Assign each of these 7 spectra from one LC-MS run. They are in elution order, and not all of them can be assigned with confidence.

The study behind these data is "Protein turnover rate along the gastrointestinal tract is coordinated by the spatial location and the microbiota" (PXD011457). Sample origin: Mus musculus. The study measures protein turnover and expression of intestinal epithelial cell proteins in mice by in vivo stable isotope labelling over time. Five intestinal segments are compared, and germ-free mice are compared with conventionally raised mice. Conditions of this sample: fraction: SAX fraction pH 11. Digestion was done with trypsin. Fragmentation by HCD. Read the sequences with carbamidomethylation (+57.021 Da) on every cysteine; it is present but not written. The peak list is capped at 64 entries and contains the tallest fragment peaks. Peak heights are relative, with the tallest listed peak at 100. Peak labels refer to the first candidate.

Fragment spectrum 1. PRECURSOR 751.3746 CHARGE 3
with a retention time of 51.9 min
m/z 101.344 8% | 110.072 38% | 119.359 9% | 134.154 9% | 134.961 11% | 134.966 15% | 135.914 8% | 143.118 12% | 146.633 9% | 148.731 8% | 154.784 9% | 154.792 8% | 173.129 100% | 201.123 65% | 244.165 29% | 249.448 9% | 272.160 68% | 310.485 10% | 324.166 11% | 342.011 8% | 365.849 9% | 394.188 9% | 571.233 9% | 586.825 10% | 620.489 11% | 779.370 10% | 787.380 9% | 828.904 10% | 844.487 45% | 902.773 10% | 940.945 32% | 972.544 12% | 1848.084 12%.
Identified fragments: 844.487: y7, 972.544: y8 +Q, 779.370: y12²⁺, 828.904: y13²⁺ +V, 940.945: y15²⁺ +SH, 201.123: b2 +SL, 272.160: b3 +A, 173.129: a2, 244.165: a3, 324.166: int. VSH, 110.072: Imm-H
Proposed sequence: SLAVSHVCQCHQGELERLK with an M+1 precursor, probability 0.90

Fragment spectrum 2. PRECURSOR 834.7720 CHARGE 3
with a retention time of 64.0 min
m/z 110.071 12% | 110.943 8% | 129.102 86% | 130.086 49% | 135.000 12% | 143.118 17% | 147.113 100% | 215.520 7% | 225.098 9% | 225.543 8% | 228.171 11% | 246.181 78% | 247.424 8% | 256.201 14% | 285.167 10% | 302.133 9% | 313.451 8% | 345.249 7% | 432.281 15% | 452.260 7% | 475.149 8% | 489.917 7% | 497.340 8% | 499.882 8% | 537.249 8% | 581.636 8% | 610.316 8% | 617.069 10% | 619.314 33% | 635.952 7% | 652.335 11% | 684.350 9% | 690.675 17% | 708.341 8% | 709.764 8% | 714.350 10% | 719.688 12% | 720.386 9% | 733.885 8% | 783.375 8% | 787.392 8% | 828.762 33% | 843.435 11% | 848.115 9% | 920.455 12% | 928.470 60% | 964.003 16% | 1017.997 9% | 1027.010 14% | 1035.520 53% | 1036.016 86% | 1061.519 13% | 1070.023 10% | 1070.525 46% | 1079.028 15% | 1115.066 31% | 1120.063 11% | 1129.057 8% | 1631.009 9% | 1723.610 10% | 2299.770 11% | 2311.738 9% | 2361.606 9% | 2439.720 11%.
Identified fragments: 147.113: y1 +K, 246.181: y2 +V, 345.249: y3 +V, 432.281: y4 +S, 285.167: b2 +QR, 684.350: b10²⁺, 733.885: b11²⁺ +V, 928.470: b15²⁺, 1035.520: b17²⁺ +VD, 1079.028: b18²⁺ +S, 129.102: y1-H2O, 130.086: y1-NH3, 228.171: y2-H2O, 1027.010: b17-NH3²⁺, 1070.023: b18-H2O²⁺, 1070.525: b18-NH3²⁺, 1120.063: b19-NH3²⁺, 828.762: precursor-NH3³⁺, 302.133: int. VDS, 110.071: Imm-H, 1036.016: b17²⁺ M+1
Proposed sequence: QRQEYLHRQQVFAGNVDSVVK with an M+1 precursor, probability 0.90

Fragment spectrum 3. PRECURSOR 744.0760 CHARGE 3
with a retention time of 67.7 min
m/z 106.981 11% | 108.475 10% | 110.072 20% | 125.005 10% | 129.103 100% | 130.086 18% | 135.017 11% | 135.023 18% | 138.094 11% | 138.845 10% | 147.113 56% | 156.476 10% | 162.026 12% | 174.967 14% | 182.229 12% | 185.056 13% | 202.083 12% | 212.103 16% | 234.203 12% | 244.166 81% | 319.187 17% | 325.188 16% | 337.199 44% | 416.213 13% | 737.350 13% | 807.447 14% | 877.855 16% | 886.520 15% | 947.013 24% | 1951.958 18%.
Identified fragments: 147.113: y1 +K, 244.166: y2 +P, 947.013: y16²⁺, 337.199: b3 +KAH, 129.103: y1-H2O, 130.086: y1-NH3, 319.187: b3-H2O, 212.103: int. PN, 325.188: int. PNL, 110.072: Imm-H
Proposed sequence: KAHPNLPILIRECSEVQPK with an M+1 precursor, probability 0.60

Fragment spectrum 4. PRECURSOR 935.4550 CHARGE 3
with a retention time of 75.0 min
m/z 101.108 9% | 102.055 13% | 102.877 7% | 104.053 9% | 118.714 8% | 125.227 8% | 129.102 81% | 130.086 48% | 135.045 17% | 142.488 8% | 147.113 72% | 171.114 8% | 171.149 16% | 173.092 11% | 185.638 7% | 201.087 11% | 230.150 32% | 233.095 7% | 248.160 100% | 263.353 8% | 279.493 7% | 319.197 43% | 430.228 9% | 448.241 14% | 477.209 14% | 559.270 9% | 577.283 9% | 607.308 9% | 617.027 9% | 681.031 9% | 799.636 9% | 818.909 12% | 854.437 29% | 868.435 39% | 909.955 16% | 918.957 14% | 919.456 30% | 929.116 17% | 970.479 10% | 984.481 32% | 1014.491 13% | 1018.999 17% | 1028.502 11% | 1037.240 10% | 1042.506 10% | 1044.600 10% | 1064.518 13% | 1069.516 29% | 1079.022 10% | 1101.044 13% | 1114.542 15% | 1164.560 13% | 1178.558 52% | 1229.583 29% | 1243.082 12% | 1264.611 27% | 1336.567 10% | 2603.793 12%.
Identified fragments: 147.113: y1 +K, 248.160: y2 +T, 319.197: y3 +A, 448.241: y4 +E, 577.283: y5 +E, 818.909: b15²⁺, 868.435: b16²⁺ +V, 918.957: b17²⁺ +T, 984.481: b18²⁺ +M, 1178.558: b22²⁺, 1243.082: b23²⁺ +E, 129.102: y1-H2O, 130.086: y1-NH3, 230.150: y2-H2O, 430.228: y4-H2O, 559.270: y5-H2O, 909.955: b17-H2O²⁺, 1018.999: b19-H2O²⁺, 1069.516: b20-H2O²⁺, 171.149: a2, 929.116: precursor-H2O³⁺, 173.092: int. TA, 201.087: int. AE, 233.095: int. TM, 101.108: Imm-K, 102.055: Imm-E, 104.053: Imm-M, 919.456: b17²⁺ M+1
Proposed sequence: VVTNARSPGARCYGFVTMSTAEEATK with an M+1 precursor, probability 0.90

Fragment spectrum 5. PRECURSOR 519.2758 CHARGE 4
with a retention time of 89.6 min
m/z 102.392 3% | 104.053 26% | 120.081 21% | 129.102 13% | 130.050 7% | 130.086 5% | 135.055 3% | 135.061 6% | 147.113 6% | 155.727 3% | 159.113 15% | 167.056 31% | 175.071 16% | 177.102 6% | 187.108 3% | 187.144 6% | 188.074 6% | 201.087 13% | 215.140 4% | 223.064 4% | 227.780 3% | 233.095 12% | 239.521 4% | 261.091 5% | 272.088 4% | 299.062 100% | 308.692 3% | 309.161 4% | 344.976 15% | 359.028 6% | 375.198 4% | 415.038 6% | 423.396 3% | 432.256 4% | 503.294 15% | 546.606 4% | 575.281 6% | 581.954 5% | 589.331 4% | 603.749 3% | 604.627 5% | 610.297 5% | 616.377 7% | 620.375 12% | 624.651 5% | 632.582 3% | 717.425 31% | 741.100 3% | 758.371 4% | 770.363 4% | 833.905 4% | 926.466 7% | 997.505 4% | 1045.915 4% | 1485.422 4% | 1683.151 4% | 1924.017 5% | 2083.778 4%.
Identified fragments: 147.113: y1 +K, 432.256: y3 +ER, 503.294: y4 +A, 616.377: y5 +L, 308.692: y5²⁺, 717.425: y6 +T, 261.091: b2 +ME, 129.102: y1-H2O, 130.086: y1-NH3, 1924.017: y17-H2O, 233.095: a2, 104.053: Imm-M
Proposed sequence: MEVDRQNLAEAVTLAERK with an M+1 precursor, probability 0.90

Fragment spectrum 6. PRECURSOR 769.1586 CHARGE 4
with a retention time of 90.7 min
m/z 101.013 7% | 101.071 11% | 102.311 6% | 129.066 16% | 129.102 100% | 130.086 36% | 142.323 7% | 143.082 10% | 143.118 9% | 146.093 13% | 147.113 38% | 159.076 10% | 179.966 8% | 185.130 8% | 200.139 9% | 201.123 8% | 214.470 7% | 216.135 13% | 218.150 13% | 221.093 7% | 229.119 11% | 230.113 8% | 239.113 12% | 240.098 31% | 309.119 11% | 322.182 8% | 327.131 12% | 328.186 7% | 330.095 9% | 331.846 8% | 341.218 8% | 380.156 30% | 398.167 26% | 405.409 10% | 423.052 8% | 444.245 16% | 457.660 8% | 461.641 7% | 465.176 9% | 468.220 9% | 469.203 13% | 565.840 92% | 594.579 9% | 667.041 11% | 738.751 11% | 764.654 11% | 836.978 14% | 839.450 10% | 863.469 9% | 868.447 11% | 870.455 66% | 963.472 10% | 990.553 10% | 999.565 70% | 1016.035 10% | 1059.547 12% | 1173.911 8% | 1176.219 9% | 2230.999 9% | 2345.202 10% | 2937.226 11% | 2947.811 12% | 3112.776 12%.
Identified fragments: 147.113: y1 +K, 218.150: y2 +A, 565.840: y10²⁺, 836.978: y15²⁺, 999.565: y18²⁺ +PID, 839.450: y23³⁺, 129.102: y1-H2O, 130.086: y1-NH3, 200.139: y2-H2O, 201.123: y2-NH3, 990.553: y18-H2O²⁺, 239.113: b2-H2O, 240.098: b2-NH3, 327.131: b3-NH3, 398.167: b4-NH3, 468.220: b5-H2O, 469.203: b5-NH3, 963.472: b19-NH3²⁺, 101.071: a1, 764.654: precursor-NH3⁴⁺, 143.082: int. AA, 159.076: int. SA, 216.135: int. SK, 229.119: int. ID, 230.113: int. SAA
Proposed sequence: QQSAAASTDSKPIDASRLDLRIGCIVTAK with an M+1 precursor, probability 0.60

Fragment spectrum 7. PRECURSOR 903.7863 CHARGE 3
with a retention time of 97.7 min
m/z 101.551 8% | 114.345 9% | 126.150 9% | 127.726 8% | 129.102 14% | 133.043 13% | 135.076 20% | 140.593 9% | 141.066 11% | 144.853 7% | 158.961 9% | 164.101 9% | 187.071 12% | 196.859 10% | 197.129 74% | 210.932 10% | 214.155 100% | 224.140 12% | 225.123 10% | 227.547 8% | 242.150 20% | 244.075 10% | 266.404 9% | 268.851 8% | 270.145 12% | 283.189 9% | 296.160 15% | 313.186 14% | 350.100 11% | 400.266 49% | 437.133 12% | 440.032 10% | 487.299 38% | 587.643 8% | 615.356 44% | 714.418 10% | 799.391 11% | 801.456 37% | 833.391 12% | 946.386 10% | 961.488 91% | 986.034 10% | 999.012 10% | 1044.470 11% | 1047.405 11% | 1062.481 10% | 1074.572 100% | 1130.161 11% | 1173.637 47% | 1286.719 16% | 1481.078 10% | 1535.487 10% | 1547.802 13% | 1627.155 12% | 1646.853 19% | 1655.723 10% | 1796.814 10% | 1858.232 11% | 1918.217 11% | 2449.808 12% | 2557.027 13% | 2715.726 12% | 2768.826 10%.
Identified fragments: 400.266: y3 +PRK, 487.299: y4 +S, 615.356: y5 +Q, 714.418: y6 +V, 801.456: y7 +S, 961.488: y8 +C, 1074.572: y9 +L, 1173.637: y10 +V, 1286.719: y11 +L, 1547.802: y13 +CT, 1646.853: y14 +V, 799.391: y21³⁺, 242.150: b2 +QL, 313.186: b3 +A, 1062.481: b10, 129.102: y1-H2O, 224.140: b2-H2O, 225.123: b2-NH3, 296.160: b3-NH3, 946.386: b9-NH3, 1044.470: b10-H2O, 214.155: a2, 187.071: int. AD, 350.100: int. SM(+15.99)D, 437.133: int. DSSM(+15.99), 133.043: Imm-C(cam)
Proposed sequence: QLADSSM(+15.99)DVVVCTLVLCSVQSPRK with an M+1 precursor, probability 0.99